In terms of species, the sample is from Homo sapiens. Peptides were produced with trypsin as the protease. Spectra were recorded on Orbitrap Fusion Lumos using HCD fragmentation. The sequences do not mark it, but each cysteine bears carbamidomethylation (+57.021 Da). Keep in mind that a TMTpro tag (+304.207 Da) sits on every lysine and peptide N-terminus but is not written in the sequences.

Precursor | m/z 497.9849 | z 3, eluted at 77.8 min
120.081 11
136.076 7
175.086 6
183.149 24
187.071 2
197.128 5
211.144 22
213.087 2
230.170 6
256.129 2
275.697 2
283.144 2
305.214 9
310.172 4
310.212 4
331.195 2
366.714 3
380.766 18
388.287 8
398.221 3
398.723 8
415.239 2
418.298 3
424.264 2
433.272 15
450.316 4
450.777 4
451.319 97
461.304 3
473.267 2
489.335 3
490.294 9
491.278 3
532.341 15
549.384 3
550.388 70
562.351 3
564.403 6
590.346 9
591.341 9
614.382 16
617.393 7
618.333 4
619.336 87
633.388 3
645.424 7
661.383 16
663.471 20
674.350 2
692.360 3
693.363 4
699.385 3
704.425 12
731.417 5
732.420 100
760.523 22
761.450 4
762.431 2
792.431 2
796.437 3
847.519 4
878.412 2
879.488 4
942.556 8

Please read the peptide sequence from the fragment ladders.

The precursor is at m/z 497.9849, its charge is 3+, and its neutral mass is 1490.933 Da.

y ions: C-terminus first, starting mass water plus a proton (19.018):
y1 451.319: +432.301 = K(+304.21)
y2 550.388: +99.069 = V
y3 663.471: +113.083 = L/I
y4 760.523: +97.052 = P
Interval from the last y ion to the full peptide (MH+): 731.42 = a gap that this step does not resolve

With a proton (1.007) as the starting point, the b ladder from the N-terminus reads:
b1 433.272: +432.265 = Q with the terminal +304.21
b2 490.294: +57.022 = G
b3 619.336: +129.042 = E
b4 732.420: +113.084 = L/I
b6 942.556: +210.136 = tentatively L/I + P, order unknown
From the last b ion to the whole peptide (MH+ - H2O): 531.37 = tentatively K(+304.21) + V, order unknown

The match is QGELPLVK (calculated mass 1490.932 Da). Telling L from I takes more than these masses.

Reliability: 99%
Fragment ions:
183.149: LP-28 internal
187.071: GE internal
211.144: LP internal
275.697: y2^2+
305.214: whole tag
310.212: PLV internal
380.766: y4^2+
433.272: b1
451.319: y1
473.267: b2-17
490.294: b2
550.388: y2
591.341: a3
619.336: b3
663.471: y3
704.425: a4
732.420: b4
760.523: y4
942.556: b6